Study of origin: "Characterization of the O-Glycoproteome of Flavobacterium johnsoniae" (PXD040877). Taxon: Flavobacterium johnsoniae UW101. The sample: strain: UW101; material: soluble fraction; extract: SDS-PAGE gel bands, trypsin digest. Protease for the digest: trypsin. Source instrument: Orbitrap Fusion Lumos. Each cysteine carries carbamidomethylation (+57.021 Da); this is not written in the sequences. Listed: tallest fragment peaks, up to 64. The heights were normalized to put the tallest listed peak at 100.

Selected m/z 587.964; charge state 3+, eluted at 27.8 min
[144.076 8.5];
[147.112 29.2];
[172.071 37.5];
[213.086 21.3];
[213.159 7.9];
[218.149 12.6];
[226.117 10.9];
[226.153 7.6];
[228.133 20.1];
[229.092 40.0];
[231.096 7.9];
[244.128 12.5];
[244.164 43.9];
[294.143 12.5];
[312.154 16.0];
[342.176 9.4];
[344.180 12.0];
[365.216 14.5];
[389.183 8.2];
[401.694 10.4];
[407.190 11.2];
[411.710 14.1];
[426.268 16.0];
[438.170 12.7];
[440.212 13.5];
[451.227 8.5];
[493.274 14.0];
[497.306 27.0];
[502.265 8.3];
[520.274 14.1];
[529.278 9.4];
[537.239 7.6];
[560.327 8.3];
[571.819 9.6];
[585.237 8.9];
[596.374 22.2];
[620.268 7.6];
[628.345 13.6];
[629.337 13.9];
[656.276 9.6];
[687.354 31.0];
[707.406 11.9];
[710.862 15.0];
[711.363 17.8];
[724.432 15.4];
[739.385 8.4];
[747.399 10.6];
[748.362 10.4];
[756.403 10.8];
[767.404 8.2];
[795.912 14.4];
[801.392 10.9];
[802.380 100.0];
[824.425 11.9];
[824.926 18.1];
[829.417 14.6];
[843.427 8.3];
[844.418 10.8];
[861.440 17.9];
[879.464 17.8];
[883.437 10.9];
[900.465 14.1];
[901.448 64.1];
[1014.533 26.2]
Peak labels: 147.112 [y1 +K], 218.149 [y2 +A], 365.216 [y3 +F], 493.274 [y4 +Q], 687.354 [y6 +GH], 344.180 [y6(2+)], 802.380 [y7 +N[+0.9840]], 401.694 [y7(2+)], 901.448 [y8 +V], 451.227 [y8(2+)], 1014.533 [y9 +I], 571.819 [y10(2+) +K], 710.862 [y12(2+) +YD], 767.404 [y13(2+) +L], 795.912 [y14(2+) +G], 824.425 [y15(2+) +G], 172.071 [b2 +NG], 229.092 [b3 +G], 342.176 [b4 +L], 620.268 [b6 +YD], 748.362 [b7 +K], 861.440 [b8 +I], 843.427 [b8-H2O], 844.418 [b8-NH3], 144.076 [a2], 213.159 [IV internal], 228.133 [GGL internal], 244.128 [DK internal], 407.190 [YDK internal], 438.170 [N[+0.9840]GHQ internal], 520.274 [LYDK internal], 711.363 [y12(2+)+i], 824.926 [y15(2+)+i]
Assignment: NGGLYDKIVN[+0.9840]GHQFAK
Est. probability: 99%
Modifications: deamidation on N10 | Elemental formula: C79H120N22O24 | Matched intensity: 60% | Backbone bonds with an ion: 13 of 15 | Protein's organism: Flavobacterium johnsoniae | Residues the ladder does not order: Y5-D6, G11-H12